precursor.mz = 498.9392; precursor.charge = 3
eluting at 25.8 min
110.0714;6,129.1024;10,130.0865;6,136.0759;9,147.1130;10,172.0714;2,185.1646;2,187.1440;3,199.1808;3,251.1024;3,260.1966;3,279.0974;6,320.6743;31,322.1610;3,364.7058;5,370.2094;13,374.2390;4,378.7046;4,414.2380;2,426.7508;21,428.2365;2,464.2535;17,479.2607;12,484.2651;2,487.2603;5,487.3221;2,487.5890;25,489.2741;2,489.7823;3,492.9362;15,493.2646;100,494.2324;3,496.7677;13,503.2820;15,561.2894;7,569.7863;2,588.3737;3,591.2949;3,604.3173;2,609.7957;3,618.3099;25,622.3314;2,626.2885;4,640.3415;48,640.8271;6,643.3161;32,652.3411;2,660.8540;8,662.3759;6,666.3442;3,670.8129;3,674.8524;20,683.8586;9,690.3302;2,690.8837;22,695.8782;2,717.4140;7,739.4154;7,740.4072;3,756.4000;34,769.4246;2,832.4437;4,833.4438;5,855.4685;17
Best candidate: NGSRLDIVHENLK [very high]
Molecular formula: C63H107N21O21
Calculated monoisotopic mass: 1493.7950 Da
Precursor error: +0.5 ppm
Cleavages seen: 10 of 12
Observed mass: 1493.796 Da
Assignments: precursor-NH3³⁺ = 493.2646; y5 = 640.3415; b7 = 756.4000; b6 = 643.3161; y5²⁺ = 320.6743; b11²⁺ = 618.3099; y12²⁺ = 690.8837; y7²⁺ = 426.7508; b12²⁺ = 674.8524; b8 = 855.4685; y4 = 503.2820; precursor-H2O³⁺ = 492.9362; y6²⁺ = 370.2094; b9²⁺ = 496.7677; internal IVHE = 479.2607; y1-H2O = 129.1024; y1 = 147.1130; y6 = 739.4154; b10²⁺ = 561.2894; immonium H = 110.0714; y11²⁺ = 662.3759; y1-NH3 = 130.0865; y3 = 374.2390; b7²⁺ = 378.7046; b6-NH3 = 626.2885; b11-NH3²⁺ = 609.7957; b6²⁺ = 322.1610; internal HENL = 494.2324; y2 = 260.1966; b12-NH3²⁺ = 666.3442; b8²⁺ = 428.2365; y8²⁺ = 484.2651; y5-H2O = 622.3314; b2 = 172.0714

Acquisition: Sample details: run type: standard. Fragmentation used: HCD. No biological sample was used; the peptides were synthesised.